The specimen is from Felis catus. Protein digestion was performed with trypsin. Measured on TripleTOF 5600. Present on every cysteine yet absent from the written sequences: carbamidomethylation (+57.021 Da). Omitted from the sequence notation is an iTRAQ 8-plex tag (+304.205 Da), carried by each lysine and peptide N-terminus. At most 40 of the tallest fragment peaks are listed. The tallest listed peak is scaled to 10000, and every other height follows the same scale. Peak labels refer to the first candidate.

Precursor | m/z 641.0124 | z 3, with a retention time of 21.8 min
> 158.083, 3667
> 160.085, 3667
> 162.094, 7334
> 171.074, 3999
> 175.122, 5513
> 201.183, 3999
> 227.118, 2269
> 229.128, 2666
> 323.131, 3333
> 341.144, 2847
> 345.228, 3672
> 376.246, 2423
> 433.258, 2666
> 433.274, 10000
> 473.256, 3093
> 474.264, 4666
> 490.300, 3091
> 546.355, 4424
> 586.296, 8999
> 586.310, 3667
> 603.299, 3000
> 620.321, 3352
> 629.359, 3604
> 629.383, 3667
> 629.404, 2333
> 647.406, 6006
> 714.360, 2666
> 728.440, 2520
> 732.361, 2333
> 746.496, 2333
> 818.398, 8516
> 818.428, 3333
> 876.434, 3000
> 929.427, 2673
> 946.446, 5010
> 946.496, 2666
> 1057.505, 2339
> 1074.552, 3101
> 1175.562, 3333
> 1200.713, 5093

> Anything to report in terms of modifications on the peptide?
No, none.

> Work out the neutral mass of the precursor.
The value is 1920.015 Da, the product of (m/z − 1.00728) and 3.

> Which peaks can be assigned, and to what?
175.122: y1; 229.128: y2-NH3; 345.228: y3; 433.274: b1; 474.264: y4; 546.355: b2; 603.299: y5; 629.383: b3-H2O; 647.406: b3; 818.398: y7; 929.427: y8-NH3; 946.446: y8; 1057.505: y9-NH3; 1175.562: y10

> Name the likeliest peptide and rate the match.
QLTVTQQSQEEVAR [99%]

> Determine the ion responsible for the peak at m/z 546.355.
The signal at m/z 546.355 corresponds to b2, namely the first 2 residues (QL), charge 1+.

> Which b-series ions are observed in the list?
b1, b2 and b3.

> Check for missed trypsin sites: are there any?
The peptide contains none.